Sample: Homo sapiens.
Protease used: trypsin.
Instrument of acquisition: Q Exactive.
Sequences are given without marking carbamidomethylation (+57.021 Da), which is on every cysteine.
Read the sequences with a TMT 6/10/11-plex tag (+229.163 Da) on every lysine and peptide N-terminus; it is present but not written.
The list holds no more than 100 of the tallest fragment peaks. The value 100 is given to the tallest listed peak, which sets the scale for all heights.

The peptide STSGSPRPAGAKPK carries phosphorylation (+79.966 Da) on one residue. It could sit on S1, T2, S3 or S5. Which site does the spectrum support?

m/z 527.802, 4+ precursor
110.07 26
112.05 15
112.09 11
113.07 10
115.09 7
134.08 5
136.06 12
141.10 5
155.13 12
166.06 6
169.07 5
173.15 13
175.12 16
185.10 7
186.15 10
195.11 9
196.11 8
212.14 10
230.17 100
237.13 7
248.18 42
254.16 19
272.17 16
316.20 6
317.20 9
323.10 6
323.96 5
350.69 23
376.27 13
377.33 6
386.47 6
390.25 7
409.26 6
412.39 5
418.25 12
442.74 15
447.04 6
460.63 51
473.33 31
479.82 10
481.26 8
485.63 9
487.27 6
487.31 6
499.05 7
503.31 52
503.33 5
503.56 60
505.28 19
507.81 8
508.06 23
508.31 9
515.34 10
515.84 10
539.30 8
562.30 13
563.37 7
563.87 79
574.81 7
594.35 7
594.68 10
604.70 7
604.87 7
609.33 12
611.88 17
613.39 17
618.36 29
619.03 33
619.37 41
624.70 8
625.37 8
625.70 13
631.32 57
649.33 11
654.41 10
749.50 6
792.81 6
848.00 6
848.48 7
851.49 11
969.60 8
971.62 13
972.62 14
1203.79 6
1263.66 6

The assignment to S5 agrees with b3 at 505.28 and b4 at 562.30, while the assignment to S3 does not. Take b2 at 418.25, b3 at 505.28 and b4 at 562.30: this evidence fits S5 and not T2. Evidence: b2 at 418.25, b3 at 505.28 and b4 at 562.30. Fits S5. Does not fit S1. Site = S5; peptide = STSGS[Phospho]PRPAGAKPK.

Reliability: near certain, 99%
Peak assignments: 376.27 y1; 473.33 y2; 479.82 y5^2+; 515.34 y6^2+; 563.87 y7^2+; 460.63 y9^3+; 317.20 b1; 418.25 b2; 505.28 b3; 562.30 b4; 487.27 b3-18; 631.32 b5-98; 442.74 b7-98^2+; 390.25 a2; 503.31 precursor-98^4+; 654.41 int PAGAK; 112.09 Imm-R-17; 230.17 whole tag; 503.56 precursor-98^4+ isotope; 515.84 y6^2+ isotope